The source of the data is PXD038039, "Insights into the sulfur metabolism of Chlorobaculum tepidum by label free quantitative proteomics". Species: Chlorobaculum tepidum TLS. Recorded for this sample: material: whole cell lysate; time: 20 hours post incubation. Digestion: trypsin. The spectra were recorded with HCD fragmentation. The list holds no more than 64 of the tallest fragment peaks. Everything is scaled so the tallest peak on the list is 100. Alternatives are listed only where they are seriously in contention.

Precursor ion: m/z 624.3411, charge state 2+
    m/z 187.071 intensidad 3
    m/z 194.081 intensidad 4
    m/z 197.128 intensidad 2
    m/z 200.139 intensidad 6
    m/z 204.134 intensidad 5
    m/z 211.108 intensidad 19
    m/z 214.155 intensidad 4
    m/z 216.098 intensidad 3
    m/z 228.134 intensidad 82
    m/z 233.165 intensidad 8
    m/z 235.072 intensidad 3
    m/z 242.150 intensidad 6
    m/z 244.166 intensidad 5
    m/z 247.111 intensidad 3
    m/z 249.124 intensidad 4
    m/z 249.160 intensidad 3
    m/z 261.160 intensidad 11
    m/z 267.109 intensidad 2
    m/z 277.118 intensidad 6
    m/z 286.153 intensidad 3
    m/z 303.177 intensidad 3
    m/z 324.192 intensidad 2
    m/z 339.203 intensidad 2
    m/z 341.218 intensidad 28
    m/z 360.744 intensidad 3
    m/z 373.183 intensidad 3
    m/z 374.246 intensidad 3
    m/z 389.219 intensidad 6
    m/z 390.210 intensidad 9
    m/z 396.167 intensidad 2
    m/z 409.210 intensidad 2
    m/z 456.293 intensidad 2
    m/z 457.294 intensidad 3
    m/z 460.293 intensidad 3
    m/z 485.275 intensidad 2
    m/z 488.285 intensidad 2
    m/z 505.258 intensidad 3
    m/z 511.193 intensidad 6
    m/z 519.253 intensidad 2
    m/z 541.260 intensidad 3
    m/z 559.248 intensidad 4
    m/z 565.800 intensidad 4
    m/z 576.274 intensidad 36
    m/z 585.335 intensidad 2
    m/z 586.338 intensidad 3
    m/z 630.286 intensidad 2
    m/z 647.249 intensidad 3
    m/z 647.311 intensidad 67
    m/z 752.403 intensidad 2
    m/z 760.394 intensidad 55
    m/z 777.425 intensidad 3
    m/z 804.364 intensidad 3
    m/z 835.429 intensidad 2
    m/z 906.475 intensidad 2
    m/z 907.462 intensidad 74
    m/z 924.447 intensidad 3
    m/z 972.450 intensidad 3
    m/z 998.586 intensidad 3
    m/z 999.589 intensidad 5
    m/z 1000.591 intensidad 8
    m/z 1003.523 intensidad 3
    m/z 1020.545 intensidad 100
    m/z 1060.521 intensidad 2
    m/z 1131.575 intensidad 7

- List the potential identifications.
  VQLFIAGESQR
Estimated confidence: firm

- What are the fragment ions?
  {"y(9)": 1020.545, "b(2)": 228.134, "y(8)": 907.462, "y(6)": 647.311, "y(7)": 760.394, "y(5)": 576.274, "b(3)": 341.218, "b(2)-NH3": 211.108, "internal LF": 261.160, "y(3)": 390.210, "internal LF-CO": 233.165, "y(10)-NH3": 1131.575, "internal QL": 242.150, "internal QLF": 389.219, "a(2)": 200.139, "internal QL-CO": 214.155, "y(10)-H2O++": 565.800, "y(5)-NH3": 559.248, "a(4)": 460.293, "y(2)": 303.177, "internal GE": 187.071, "internal LFI": 374.246, "y(3)-NH3": 373.183, "y(9)-NH3": 1003.523, "y(2)-NH3": 286.153, "internal SQ": 216.098, "y(6)-NH3": 630.286, "b(4)": 488.285, "b(3)-NH3": 324.192, "y(4)": 519.253}

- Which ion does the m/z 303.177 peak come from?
  The m/z 303.177 peak is y(2), meaning the last 2 residues (QR), charge 1+.

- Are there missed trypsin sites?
  No, none.

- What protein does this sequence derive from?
  tRNA threonylcarbamoyladenosine biosynthesis protein TsaE (CT0138, Q8KG30), residues 127 to 137.

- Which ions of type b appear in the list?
  b2, b3 and b4.